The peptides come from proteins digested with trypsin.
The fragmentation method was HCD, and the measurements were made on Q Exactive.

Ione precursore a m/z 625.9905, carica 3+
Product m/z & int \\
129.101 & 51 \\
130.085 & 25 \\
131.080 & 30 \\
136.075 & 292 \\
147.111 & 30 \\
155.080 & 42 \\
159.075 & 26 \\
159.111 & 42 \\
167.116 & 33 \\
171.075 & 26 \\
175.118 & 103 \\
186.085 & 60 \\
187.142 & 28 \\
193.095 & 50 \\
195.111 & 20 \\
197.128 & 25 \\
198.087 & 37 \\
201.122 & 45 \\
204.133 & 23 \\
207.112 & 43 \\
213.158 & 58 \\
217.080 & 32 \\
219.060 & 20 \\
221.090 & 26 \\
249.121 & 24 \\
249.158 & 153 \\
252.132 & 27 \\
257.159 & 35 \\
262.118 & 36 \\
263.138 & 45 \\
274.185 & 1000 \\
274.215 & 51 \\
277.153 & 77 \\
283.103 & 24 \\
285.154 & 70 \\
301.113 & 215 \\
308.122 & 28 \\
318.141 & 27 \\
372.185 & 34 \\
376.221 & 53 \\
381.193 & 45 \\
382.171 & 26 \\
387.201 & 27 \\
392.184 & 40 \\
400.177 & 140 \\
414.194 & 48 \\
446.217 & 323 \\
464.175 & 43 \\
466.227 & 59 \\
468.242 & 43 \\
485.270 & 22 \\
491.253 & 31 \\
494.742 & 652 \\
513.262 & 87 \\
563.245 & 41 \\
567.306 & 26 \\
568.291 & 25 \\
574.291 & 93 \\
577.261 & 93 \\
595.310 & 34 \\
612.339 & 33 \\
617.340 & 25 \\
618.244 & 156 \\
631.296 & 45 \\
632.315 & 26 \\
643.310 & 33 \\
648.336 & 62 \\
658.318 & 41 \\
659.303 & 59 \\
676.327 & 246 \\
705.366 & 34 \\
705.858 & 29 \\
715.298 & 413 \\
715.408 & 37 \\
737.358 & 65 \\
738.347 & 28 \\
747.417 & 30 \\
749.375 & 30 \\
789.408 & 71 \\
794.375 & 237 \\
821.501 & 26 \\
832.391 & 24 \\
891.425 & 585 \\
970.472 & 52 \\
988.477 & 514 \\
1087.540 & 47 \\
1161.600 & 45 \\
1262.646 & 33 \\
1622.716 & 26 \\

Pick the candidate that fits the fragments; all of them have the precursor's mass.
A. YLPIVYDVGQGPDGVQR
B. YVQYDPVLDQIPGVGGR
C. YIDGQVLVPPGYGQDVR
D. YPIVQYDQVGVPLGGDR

C = YIDGQVLVPPGYGQDVR.

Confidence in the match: firm, 99%
Ions assigned:
175.118  y1
274.185  y2
195.111  y3(2+)
574.291  y5
737.358  y6
794.375  y7
891.425  y8
446.217  y8(2+)
988.477  y9
494.742  y9(2+)
1087.540  y10
277.153  b2
392.184  b3
577.261  b5
676.327  b6
789.408  b7
257.159  y2-NH3
372.185  y3-NH3
970.472  y9-H2O
658.318  b6-H2O
659.303  b6-NH3
249.158  a2
648.336  a6
155.080  int. PG
186.085  int. GQ
193.095  int. GY-CO
197.128  int. VP
213.158  int. VL
221.090  int. GY
252.132  int. PPG
285.154  int. GQV
301.113  int. DGQ
318.141  int. PGY
400.177  int. DGQV
414.194  int. IDGQ
464.175  int. YGQD
618.244  int. PGYGQD
136.075  imm. Y